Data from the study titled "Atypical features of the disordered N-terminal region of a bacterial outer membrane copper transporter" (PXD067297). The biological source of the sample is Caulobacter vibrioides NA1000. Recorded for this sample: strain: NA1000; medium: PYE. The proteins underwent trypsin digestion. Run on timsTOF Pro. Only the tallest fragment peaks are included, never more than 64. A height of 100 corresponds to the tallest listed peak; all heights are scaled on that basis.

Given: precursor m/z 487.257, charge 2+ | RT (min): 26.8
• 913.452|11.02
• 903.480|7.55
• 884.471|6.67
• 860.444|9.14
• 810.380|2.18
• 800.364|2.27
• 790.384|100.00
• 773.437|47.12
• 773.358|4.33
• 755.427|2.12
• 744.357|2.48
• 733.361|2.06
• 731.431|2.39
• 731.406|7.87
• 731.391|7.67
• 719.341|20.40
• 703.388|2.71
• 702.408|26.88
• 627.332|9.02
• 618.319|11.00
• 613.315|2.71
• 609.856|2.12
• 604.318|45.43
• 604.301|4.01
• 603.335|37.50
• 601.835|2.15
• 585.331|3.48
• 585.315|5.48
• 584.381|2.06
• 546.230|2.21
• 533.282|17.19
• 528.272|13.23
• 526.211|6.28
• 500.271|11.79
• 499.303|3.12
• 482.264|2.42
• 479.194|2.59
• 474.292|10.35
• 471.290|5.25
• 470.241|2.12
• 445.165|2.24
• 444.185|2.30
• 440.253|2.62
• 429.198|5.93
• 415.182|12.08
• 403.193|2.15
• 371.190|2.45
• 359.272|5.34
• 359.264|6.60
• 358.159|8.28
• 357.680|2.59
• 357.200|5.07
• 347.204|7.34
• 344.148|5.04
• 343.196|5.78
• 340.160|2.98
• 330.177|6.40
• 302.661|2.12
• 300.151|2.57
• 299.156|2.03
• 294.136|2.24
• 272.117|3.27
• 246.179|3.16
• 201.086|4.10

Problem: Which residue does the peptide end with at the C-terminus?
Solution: Lysine, i.e. K.

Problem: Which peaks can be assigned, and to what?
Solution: 246.179 -> y2 +VK, 359.264 -> y3 +L, 474.292 -> y4 +D, 603.335 -> y5 +E, 702.408 -> y6 +V, 773.437 -> y7 +A, 201.086 -> b2 +AE, 371.190 -> b4 +AV, 585.331 -> y5-H2O, 343.196 -> y6-NH3++, 755.427 -> y7-H2O, 884.471 -> y8-H2O, 358.159 -> int(EDL), 415.182 -> int(AVED), 429.198 -> int(EAVE)

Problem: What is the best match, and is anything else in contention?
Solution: AEAVEDLVK, high

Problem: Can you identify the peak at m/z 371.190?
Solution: The peak at m/z 371.190 is b4: the first 4 residues (AEAV), charge 1+.

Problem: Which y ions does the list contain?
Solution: y2, y3, y4, y5, y6 and y7.

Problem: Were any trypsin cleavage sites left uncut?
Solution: Zero missed sites.